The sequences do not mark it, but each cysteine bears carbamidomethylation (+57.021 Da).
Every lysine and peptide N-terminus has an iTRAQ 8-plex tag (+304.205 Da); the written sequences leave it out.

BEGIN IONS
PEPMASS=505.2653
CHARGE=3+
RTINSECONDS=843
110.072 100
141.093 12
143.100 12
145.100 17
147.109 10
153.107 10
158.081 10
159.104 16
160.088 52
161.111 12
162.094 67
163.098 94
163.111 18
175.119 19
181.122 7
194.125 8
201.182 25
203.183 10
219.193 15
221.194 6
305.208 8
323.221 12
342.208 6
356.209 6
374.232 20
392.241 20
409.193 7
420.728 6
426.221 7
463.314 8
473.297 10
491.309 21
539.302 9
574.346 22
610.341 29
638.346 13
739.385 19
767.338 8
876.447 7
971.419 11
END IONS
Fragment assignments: 110.072 = imm(H); 610.341 = y5; 574.346 = b3-64; 491.309 = b2; 392.241 = b1; 175.119 = y1; 739.385 = y6; 638.346 = b3; 473.297 = b2-18; 539.302 = y4; 463.314 = a2; 426.221 = y3; 409.193 = y3-17; 876.447 = y7
Proposed sequence: SVM(ox)HEALHNR, 0.99
Formula: C56[13C]7H104N21[15N]O19S
Monoisotopic mass: 1512.7774 Da
Mass error: -2.2 ppm
Cleavages seen: 8 of 9
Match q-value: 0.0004
Species: Homo sapiens
Precursor neutral mass: 1512.774 Da
Cleavage: one end was not made by the enzyme

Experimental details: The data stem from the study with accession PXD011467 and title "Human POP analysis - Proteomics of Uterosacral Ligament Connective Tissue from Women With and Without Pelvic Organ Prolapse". The sample derives from Homo sapiens. Recorded for this sample: material: uterosacral ligament connective tissue. Digestion of the proteins employed trypsin. Instrument for these spectra: Q Exactive.